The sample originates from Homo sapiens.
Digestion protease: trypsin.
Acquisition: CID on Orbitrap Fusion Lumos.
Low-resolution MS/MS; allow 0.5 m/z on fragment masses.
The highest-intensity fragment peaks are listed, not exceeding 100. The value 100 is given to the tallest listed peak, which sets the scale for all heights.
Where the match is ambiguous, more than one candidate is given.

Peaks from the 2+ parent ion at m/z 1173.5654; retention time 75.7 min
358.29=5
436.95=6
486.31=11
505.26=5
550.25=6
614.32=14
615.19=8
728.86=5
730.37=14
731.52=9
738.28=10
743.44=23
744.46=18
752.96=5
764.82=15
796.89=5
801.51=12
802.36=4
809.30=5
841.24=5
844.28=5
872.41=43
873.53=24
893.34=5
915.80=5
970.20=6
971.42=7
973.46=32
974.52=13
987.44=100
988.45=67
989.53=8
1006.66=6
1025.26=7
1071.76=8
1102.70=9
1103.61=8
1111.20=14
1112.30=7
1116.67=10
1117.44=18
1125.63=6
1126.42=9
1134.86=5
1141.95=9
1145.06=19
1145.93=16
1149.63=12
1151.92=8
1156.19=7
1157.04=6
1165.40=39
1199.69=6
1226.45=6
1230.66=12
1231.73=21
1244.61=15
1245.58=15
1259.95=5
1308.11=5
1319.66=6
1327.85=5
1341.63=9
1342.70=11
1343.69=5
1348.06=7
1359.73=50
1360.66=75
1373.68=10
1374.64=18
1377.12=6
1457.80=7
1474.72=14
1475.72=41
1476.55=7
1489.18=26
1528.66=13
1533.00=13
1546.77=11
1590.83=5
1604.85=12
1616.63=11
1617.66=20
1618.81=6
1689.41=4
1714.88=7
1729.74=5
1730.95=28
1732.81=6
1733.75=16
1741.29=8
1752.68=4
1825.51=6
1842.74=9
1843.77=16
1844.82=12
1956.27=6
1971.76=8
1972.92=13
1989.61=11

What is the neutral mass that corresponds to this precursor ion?
It is 2345.116 Da, since (m/z − 1.00728) × 2 gives that value.

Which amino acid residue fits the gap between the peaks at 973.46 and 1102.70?
Gap: 129.24 | Match: glutamate (E) | Residue mass: 129.04

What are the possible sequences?
(tmt)-QQQEEDEQETAALLEEAR - 0.99

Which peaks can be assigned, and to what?
730.37,y6
801.51,y7
973.46,y9
1102.70,y10
1230.66,y11
1359.73,y12
1732.81,y15
358.29,b1
486.31,b2
614.32,b3
743.44,b4
987.44,b6
1116.67,b7
1244.61,b8
1373.68,b9
1616.63,b12
1729.74,b13
1341.63,y12-H2O
1342.70,y12-NH3
1714.88,y15-H2O
1843.77,y16-NH3
1226.45,b8-H2O
1528.66,b11-NH3
844.28,a5
872.41,y8 or b5
1474.72,y13 or b10
1842.74,b14 or y16-H2O
1165.40,precursor-NH3²⁺
974.52,y9 iso1
988.45,b6 iso1
1103.61,y10 iso1
1245.58,b8 iso1
1343.69,y12-NH3 iso1
1844.82,y16-NH3 iso1